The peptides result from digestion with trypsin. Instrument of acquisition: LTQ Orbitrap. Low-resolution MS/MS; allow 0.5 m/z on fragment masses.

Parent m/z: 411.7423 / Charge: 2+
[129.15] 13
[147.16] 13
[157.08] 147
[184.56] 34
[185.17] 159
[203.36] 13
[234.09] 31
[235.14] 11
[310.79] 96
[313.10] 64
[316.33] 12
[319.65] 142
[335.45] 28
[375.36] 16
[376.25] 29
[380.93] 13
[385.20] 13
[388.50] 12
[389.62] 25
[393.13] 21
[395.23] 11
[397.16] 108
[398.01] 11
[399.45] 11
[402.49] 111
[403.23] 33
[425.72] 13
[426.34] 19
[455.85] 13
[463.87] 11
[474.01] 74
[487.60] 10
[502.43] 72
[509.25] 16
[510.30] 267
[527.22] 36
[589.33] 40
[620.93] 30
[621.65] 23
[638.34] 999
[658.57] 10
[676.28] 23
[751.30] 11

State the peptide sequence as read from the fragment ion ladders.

Precursor at m/z 411.7423 and 2+, hence neutral mass 821.470 Da.

y-ion series, C-terminus onward, starting at 19.018 (water plus a proton):
y2 234.09: +215.07 = a gap that could be K/Q + S, or N + T
y3 397.16: +163.07 = Y
y4 510.30: +113.14 = L/I
y5 638.34: +128.04 = K/Q
Intact peptide (MH+) less the final y ion: 184.14 = a gap that could be A + L/I, or P + S

Beginning at a proton (1.007), read the b ions from the N-terminus:
b2 185.17: +184.16 = a gap that could be A + L/I, or P + S
b3 313.10: +127.93 = K/Q
b5 589.33: +276.23 = a gap that could be E + F, or E + M(+15.99), or L/I + Y
b6 676.28: +86.95 = S
From the end of the b ladder to the whole peptide (MH+, less water): 128.19 = K/Q

These singly charged ions give only part of the sequence: {184.16}(K/Q)LYS(K/Q). L stands for leucine or isoleucine, which have the same mass.

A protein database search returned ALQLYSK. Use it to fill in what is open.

AL weighs 184.121, for the gap of 184.16.
The peptide's calculated mass is 821.465 Da.

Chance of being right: 99%
Fragment annotation: 234.09 -> y2 | 397.16 -> y3 | 510.30 -> y4 | 638.34 -> y5 | 319.65 -> y5++ | 376.25 -> y6++ | 185.17 -> b2 | 313.10 -> b3 | 589.33 -> b5 | 676.28 -> b6 | 310.79 -> y5-H2O++ | 157.08 -> a2 | 402.49 -> prec-H2O++ | 398.01 -> y3 isotope